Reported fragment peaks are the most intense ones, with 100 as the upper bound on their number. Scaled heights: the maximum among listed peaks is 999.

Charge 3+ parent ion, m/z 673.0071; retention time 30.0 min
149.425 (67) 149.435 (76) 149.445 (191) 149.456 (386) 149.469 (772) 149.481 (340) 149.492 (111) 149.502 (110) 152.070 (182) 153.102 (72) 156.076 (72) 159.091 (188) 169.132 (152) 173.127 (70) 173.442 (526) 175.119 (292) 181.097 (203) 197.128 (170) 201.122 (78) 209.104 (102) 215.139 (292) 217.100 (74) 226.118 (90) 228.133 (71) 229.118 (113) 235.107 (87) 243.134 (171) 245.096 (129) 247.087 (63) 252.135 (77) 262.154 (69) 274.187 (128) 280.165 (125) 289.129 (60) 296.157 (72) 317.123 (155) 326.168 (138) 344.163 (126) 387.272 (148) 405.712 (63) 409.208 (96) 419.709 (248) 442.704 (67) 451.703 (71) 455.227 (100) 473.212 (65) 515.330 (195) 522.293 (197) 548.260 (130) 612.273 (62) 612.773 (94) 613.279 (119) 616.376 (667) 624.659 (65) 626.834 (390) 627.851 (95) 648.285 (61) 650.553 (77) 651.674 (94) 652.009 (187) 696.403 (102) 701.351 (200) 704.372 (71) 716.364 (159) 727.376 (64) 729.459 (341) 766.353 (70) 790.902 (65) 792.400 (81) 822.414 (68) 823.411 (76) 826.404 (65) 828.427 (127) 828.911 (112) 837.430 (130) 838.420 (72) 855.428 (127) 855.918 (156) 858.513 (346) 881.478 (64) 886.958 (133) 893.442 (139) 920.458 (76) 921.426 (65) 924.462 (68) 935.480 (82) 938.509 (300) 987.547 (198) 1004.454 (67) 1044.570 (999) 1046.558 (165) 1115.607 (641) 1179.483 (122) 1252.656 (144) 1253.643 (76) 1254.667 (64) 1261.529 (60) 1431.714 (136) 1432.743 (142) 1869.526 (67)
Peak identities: nothing assigned
Candidate: unassigned
Measured neutral mass: 2015.999 Da

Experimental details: This one is from Clostridioides difficile 630. The sample: strain: 630; material: cell lysate; extract: RNA-bait pull-down eluate (streptavidin beads). The enzyme used for digestion was trypsin. Instrument and fragmentation method: Orbitrap Fusion, HCD.